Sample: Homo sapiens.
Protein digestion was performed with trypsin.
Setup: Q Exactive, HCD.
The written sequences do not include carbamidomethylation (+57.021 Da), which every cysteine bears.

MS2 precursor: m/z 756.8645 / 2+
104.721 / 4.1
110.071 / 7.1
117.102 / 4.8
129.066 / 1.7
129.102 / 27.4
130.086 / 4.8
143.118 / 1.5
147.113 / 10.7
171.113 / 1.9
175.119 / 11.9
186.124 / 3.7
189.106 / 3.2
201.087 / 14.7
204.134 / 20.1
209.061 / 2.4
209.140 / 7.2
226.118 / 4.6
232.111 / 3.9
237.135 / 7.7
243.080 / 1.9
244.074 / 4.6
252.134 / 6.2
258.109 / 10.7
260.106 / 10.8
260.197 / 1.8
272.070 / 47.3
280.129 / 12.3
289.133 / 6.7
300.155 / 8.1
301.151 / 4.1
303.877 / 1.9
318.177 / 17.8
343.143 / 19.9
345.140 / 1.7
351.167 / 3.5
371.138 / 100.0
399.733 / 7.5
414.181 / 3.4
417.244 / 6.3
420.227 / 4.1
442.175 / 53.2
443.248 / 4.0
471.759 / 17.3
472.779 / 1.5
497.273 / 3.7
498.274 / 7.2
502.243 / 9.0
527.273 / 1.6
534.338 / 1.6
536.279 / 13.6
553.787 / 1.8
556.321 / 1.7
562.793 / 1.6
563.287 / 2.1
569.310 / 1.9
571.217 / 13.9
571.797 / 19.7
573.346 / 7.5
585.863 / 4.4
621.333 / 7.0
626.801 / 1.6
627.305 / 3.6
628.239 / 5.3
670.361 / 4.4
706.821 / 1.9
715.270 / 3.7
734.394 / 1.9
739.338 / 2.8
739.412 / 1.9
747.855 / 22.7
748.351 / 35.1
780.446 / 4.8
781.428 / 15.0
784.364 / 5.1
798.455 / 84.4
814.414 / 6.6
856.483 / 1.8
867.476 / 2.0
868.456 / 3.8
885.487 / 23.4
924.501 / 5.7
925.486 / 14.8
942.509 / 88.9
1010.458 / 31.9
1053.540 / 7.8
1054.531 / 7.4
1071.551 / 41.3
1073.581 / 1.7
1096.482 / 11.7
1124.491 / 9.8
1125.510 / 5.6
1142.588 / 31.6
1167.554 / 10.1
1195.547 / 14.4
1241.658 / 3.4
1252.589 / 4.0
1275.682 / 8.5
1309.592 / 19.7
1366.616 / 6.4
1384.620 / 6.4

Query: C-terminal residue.
Lysine (K)

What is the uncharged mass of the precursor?
It is 1511.714 Da, since (m/z − 1.00728) × 2 gives that value.

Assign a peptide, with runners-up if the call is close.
{"[Gln->pyro-Glu]-QCVAEGSPQRVNGK": "firm, 99%"}

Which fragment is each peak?
147.113 y1; 204.134 y2; 318.177 y3; 417.244 y4; 573.346 y5; 798.455 y7; 399.733 y7 2+; 885.487 y8; 443.248 y8 2+; 942.509 y9; 471.759 y9 2+; 1071.551 y10; 536.279 y10 2+; 1142.588 y11; 571.797 y11 2+; 1241.658 y12; 621.333 y12 2+; 272.070 b2; 371.138 b3; 442.175 b4; 571.217 b5; 628.239 b6; 715.270 b7; 1096.482 b10; 1195.547 b11; 1309.592 b12; 1366.616 b13; 129.102 y1-H2O; 130.086 y1-NH3; 186.124 y2-H2O; 301.151 y3-NH3; 556.321 y5-NH3; 781.428 y7-NH3; 867.476 y8-H2O; 868.456 y8-NH3; 924.501 y9-H2O; 925.486 y9-NH3; 1053.540 y10-H2O; 1054.531 y10-NH3; 527.273 y10-H2O 2+; 562.793 y11-H2O 2+; 563.287 y11-NH3 2+; 244.074 a2; 343.143 a3; 414.181 a4; 1167.554 a11; 747.855 prec-H2O 2+; 748.351 prec-NH3 2+; 143.118 internal-VA-CO; 171.113 internal-VA; 201.087 internal-AE; 226.118 internal-PQ; 258.109 internal-AEG; 300.155 internal-VAE; 345.140 internal-AEGS; 498.274 internal-QRVN
Probably co-isolated: VCKNPESNYCLK, charge 2, m/z 756.35; its peaks: 260.106 b2; 260.197 y2; 420.227 y3; 502.243 b4; 784.364 y6; 1010.458 y8; 1252.589 y10